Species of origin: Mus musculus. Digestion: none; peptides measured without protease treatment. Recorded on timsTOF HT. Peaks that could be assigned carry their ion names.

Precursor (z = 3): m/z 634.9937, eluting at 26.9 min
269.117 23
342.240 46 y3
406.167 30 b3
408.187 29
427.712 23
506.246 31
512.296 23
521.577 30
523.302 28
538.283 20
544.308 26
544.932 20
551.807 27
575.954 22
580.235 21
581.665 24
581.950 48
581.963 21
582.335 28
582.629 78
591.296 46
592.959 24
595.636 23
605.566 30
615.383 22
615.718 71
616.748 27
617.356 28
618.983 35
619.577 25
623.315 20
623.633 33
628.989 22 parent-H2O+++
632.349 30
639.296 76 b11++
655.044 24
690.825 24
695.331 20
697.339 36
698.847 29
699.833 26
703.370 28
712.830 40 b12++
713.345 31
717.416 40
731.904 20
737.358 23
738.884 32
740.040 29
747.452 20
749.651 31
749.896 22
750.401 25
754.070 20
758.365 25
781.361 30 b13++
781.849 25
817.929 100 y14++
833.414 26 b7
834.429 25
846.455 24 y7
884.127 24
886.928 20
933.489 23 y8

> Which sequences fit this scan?
#1 MHHQSVLHSGYFHPLL	90%

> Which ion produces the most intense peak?
mz=817.929; ion=y14++; description=the last 14 residues (HQSVLHSGYFHPLL), charge 2+